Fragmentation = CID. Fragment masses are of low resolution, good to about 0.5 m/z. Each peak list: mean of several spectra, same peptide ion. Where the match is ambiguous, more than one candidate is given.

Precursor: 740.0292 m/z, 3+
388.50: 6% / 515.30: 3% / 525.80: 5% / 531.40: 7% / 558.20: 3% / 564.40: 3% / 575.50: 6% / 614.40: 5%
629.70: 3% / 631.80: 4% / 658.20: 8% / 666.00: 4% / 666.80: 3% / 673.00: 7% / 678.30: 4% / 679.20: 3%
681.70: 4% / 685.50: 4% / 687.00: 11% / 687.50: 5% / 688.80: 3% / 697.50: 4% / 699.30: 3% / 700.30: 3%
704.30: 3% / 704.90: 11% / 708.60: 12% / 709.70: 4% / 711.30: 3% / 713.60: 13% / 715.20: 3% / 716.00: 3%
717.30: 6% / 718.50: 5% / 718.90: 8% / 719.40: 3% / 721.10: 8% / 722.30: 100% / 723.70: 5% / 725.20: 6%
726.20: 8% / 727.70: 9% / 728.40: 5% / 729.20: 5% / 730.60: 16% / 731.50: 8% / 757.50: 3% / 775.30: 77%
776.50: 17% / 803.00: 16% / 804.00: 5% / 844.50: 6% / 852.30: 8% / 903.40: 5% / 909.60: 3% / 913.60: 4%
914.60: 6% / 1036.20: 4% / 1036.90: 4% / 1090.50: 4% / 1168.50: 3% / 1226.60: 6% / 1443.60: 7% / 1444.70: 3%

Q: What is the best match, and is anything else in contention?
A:
  GETNLVENVIVM[+15.9949]GAPM[+15.9949]PTDAK: 0.99

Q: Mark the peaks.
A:
b5: 515.30
y10(2+): 525.80
y5: 531.40
b6: 614.40
y12(2+): 631.80
b12(2+): 658.20
y6: 678.30
b13(2+): 687.00
b14-H2O(2+): 713.60
b14(2+): 722.30
b7-H2O: 725.20
b7-NH3: 726.20
y7: 775.30
y15(2+): 803.00
y16(2+): 852.30
y9: 903.40
b11: 1168.50
b14: 1443.60
b14 isotope: 1444.70

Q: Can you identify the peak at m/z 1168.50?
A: m/z 1168.50 is identified as b11, representing the first 11 residues (GETNLVENVIV), charge 1+.

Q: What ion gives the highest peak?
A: Ion b14(2+) is the peak at m/z 722.30: the first 14 residues (GETNLVENVIVMGA), charge 2+.

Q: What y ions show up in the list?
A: y5, y6, y7, y9, y10, y12, y15 and y16.

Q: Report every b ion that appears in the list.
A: b5, b6, b11, b12, b13 and b14.